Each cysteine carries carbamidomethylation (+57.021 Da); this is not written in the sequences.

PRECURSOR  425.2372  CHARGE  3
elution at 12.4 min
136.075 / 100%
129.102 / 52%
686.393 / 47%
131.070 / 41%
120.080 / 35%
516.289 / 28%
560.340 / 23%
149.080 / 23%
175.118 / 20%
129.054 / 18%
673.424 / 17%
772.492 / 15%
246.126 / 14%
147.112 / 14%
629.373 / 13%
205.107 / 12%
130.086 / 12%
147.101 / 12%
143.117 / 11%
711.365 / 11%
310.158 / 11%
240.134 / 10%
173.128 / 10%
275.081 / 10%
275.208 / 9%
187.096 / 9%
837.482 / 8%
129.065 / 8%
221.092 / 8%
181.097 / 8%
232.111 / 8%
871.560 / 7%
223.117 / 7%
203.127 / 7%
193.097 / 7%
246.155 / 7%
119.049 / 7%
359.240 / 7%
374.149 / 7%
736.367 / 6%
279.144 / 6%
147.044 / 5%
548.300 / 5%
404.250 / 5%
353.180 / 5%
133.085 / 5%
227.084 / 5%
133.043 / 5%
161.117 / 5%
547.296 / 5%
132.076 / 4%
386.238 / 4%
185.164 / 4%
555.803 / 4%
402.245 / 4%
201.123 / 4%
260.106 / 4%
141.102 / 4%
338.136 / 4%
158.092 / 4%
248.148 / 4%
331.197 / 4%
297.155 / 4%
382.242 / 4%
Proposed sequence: GANCVVLGVEKK, 90%
Modified residues: only the fixed ones
Chemical formula: C54H96N16O17S
Theoretical neutral mass: 1272.6860 Da
Mass error: +3.0 ppm
Protein match: Proteasome subunit alpha type-7-1 (Prosalpha4, P22769)
Organism: Drosophila melanogaster
Ions assigned: {"b2": 129.065, "y1-H2O": 129.102, "y1-NH3": 130.086, "imm. C(cam)": 133.043, "y1": 147.112, "y2": 275.208, "y3-H2O": 386.238, "y3": 404.250, "y5": 560.340, "y6": 673.424, "y7": 772.492, "y8": 871.560}

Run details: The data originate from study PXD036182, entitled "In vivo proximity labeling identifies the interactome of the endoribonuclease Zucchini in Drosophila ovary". The sample analysed here came from Drosophila melanogaster. Recorded for this sample: material: ovary; genotype: transgenic Zucchini-TurboID; treatment: bait: Zucchini-TurboID; extract: streptavidin-enriched biotinylated peptides. Proteolysis was carried out with trypsin. Spectra from Orbitrap Eclipse, fragmentation method HCD.